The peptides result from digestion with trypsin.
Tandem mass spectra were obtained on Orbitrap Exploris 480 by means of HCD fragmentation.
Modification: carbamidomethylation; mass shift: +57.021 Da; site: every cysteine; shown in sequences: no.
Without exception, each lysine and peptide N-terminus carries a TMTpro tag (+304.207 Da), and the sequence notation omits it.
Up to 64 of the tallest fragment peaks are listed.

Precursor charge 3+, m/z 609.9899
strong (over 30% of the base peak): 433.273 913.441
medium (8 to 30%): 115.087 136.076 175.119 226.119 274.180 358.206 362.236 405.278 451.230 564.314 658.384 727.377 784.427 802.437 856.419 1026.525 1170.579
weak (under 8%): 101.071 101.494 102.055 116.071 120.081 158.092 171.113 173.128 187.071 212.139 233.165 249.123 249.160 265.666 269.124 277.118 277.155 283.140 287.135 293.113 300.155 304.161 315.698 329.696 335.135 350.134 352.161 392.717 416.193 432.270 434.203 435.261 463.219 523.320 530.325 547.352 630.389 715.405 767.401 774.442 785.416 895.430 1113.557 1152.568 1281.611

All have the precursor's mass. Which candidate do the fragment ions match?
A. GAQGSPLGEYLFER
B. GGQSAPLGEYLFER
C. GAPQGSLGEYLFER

C fits best.

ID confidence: 0.99
Assigned peaks: 101.071: imm. Q, 102.055: imm. E, 120.081: imm. F, 136.076: imm. Y, 158.092: y1-NH3, 171.113: internal-LG, 175.119: y1, 187.071: internal-GE, 226.119: y3^2+, 249.123: internal-FE-CO, 249.160: internal-YL-CO, 277.118: internal-FE, 277.155: internal-YL, 283.140: internal-PQG, 287.135: y2-NH3, 293.113: internal-EY, 300.155: internal-LGE, 304.161: y2, 350.134: internal-GEY, 362.236: b1, 405.278: a2, 433.273: b2, 434.203: y3-NH3, 451.230: y3, 463.219: internal-LGEY, 530.325: b3, 564.314: y4, 630.389: a4, 658.384: b4, 715.405: b5, 727.377: y5, 774.442: a6, 784.427: b6-H2O, 785.416: b6-NH3, 802.437: b6, 856.419: y6, 895.430: y7-H2O, 913.441: y7, 1026.525: y8, 1113.557: y9, 1152.568: y10-H2O, 1170.579: y10, 1281.611: y11-NH3